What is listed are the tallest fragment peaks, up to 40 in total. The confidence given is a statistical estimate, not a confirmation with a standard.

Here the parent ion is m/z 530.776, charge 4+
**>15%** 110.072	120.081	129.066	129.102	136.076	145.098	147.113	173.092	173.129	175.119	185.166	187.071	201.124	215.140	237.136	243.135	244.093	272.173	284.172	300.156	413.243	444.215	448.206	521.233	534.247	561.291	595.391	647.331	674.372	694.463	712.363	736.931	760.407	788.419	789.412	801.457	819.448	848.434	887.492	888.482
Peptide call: GAGDAM[Oxidation]EN[Deamidated]GKPGPVQVVLVHK
Conf.: 0.75
Next best: anything else (confidence 0.25)
Measured neutral mass: 2119.075 Da
Fragment annotation:
129.066,b2
147.113,y1
129.102,y1-H2O
801.457,y15++
736.931,y14++
110.072,immonium H
595.391,y5
694.463,y6
284.172,y2

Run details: The analysed material came from Mus musculus. Sample conditions: material: primary myoblasts; genotype: floxed control (Tnf flox); time: 2 days differentiation; extract: cytoplasmic protein fraction. The protease here was trypsin. MS/MS on Orbitrap Exploris 480, fragmentation by HCD.